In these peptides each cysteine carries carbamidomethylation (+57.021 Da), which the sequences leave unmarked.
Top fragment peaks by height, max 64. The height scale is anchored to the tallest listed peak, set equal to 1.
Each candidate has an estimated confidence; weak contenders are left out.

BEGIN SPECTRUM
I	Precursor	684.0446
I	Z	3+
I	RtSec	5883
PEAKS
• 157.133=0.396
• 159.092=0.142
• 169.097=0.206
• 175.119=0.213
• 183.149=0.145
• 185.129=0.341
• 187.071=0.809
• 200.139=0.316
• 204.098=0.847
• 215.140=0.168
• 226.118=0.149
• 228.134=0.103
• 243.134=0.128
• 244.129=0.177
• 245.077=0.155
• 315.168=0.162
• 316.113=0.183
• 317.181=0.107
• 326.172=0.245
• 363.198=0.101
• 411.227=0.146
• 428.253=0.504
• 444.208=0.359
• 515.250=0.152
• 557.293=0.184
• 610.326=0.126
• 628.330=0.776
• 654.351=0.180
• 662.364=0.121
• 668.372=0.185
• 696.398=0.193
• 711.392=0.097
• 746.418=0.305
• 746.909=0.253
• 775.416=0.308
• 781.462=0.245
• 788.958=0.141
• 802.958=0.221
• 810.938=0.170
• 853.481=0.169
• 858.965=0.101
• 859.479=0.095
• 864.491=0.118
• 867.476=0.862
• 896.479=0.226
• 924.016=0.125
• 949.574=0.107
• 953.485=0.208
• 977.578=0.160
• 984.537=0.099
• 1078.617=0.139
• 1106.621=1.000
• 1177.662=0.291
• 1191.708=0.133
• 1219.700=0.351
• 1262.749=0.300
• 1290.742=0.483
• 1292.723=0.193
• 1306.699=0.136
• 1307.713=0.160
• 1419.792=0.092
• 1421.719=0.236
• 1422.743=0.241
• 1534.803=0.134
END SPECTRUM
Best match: IAKDEAPLDLTRPAIELAN (firm)
PTMs: none
Molecular formula: C90H152N24O30
Precursor mass error: +0.7 ppm
Share of listed intensity explained: 55%
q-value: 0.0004
Protein match: Methionyl-tRNA formyltransferase (fmt, Q1LHE0)
Taxon: Cupriavidus metallidurans
Cleavage: one end was not made by the enzyme
Peak assignments:
- 157.133: a2
- 169.097: int(AP)
- 185.129: b2
- 187.071: y2-NH3
- 200.139: int(AK)
- 204.098: y2
- 215.140: int(LT)
- 243.134: int(IE)
- 244.129: int(KD)
- 245.077: int(DE)
- 315.168: int(AKD)
- 316.113: int(DEA)
- 317.181: y3
- 326.172: int(PLD)
- 363.198: b7 2+
- 411.227: b4-NH3
- 428.253: b4
- 444.208: int(AKDE)
- 557.293: b5
- 610.326: b6-H2O
- 628.330: b6
- 662.364: b12 2+
- 746.418: b14 2+
- 802.958: b15 2+
- 858.965: b16-NH3 2+
- 867.476: b16 2+
- 924.016: b17 2+
- 953.485: b9
- 984.537: y9
- 1306.699: b12-NH3
- 1307.713: y12-H2O

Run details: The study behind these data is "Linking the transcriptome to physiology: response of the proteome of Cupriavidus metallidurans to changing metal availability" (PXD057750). The specimen is from Cupriavidus metallidurans CH34. Experimental condition: medium: Tris-buffered mineral salt medium with sodium gluconate. Digestion enzyme: trypsin. Instrument and fragmentation method: Orbitrap Exploris 480, HCD.